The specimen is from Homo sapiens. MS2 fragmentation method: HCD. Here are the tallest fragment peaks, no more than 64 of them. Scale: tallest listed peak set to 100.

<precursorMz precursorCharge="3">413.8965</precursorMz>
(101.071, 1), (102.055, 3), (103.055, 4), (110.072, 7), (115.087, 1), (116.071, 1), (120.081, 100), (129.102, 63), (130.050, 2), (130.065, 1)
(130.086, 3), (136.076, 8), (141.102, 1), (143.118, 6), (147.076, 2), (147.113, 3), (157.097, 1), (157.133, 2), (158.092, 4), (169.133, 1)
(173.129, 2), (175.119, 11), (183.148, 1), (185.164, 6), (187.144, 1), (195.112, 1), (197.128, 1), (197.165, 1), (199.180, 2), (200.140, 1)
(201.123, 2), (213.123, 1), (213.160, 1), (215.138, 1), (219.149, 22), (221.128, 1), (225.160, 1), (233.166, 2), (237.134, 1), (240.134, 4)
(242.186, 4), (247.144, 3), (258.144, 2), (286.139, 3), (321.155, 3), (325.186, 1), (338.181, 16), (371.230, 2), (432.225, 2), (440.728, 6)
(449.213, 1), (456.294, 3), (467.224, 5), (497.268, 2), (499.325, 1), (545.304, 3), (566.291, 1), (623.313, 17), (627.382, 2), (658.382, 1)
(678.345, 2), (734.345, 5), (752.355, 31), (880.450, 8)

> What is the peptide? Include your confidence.
FVLKEGVEYR, 99%

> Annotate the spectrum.
102.055 imm(E), 120.081 imm(F), 129.102 internal-GV-CO, 136.076 imm(Y), 157.097 internal-GV, 158.092 y1-NH3, 175.119 y1, 185.164 internal-VL-CO, 213.160 internal-VL, 219.149 a2, 240.134 internal-KE-H2O, 242.186 internal-LK, 247.144 b2, 258.144 internal-KE, 286.139 internal-EGV, 321.155 y2-NH3, 338.181 y2, 371.230 internal-LKE, 440.728 y7²⁺, 449.213 y3-H2O, 467.224 y3, 497.268 y8²⁺, 566.291 y4, 623.313 y5, 734.345 y6-H2O, 752.355 y6, 880.450 y7

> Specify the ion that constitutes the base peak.
Assignment for m/z 120.081: imm(F), i.e. the immonium ion of phenylalanine.